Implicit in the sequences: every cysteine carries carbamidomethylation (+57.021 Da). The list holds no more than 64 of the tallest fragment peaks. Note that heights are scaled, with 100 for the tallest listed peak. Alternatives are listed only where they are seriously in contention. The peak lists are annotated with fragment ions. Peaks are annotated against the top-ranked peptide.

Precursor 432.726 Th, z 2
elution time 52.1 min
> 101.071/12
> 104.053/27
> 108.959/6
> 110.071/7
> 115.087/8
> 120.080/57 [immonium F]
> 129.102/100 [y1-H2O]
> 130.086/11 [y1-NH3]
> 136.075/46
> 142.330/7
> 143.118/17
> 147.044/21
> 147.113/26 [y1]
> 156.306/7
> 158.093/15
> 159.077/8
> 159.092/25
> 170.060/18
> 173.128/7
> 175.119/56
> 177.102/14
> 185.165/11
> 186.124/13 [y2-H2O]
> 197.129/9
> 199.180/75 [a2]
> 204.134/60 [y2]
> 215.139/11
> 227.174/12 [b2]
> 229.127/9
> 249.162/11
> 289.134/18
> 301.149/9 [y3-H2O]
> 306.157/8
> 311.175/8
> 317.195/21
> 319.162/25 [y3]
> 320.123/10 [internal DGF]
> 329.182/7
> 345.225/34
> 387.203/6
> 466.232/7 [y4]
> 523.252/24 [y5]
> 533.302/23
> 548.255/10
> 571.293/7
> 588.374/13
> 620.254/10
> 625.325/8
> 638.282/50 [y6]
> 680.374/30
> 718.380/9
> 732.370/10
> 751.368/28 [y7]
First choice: LLDGFDGK
Posterior probability: 0.99
Molecular formula: C39H61N9O13; Monoisotopic mass: 863.4389 Da; Backbone bonds with an ion: 7 of 7; From protein: Fido domain-containing protein (Rmet_4648, Q1LEB6); Order not fixed by the main ion series: none

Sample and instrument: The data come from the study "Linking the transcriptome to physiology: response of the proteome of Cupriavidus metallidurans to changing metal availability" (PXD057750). The sample was taken from Cupriavidus metallidurans CH34. Recorded for this sample: medium: Tris-buffered mineral salt medium with sodium gluconate. The proteins underwent trypsin digestion. Instrument: Orbitrap Exploris 480, HCD.